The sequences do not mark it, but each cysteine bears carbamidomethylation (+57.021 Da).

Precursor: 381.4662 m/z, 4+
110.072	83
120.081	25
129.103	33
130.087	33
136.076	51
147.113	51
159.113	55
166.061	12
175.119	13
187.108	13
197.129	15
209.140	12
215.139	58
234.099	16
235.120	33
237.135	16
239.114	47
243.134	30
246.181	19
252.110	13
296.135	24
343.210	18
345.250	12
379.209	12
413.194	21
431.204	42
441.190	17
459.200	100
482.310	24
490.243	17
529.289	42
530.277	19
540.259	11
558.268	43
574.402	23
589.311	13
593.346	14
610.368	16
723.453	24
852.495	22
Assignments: 459.200 b_4 | 110.072 immonium H | 215.139 int. IE-CO | 136.076 immonium Y | 147.113 y_1 | 239.114 b_2 | 558.268 b_5 | 431.204 a_4 | 129.103 y_1-H2O | 130.087 y_1-NH3 | 243.134 int. IE | 296.135 b_3 | 723.453 y_6 | 482.310 y_4 | 852.495 y_7 | 246.181 y_2 | 530.277 a_5 | 441.190 b_4-H2O | 237.135 int. HV | 610.368 y_5 | 593.346 y_5-NH3 | 345.250 y_3 | 379.209 int. LQH | 209.140 int. HV-CO | 540.259 b_5-H2O
Rank 1: HTGYVIELQHVVK (99%)
Mass error: +3.5 ppm
Protein's organism: Homo sapiens
Measured neutral mass: 1521.836 Da
Order not fixed by the main ion series: H1-T2

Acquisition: The biological material was derived from Homo sapiens. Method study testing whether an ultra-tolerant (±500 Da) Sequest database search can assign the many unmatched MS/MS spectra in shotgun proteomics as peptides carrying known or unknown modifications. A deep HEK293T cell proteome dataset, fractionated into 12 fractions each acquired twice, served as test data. Sample conditions: strain: HEK293T; material: cells; method: Q Exactive, data-dependent MS/MS. The sample was digested using trypsin. The spectra were recorded with HCD fragmentation.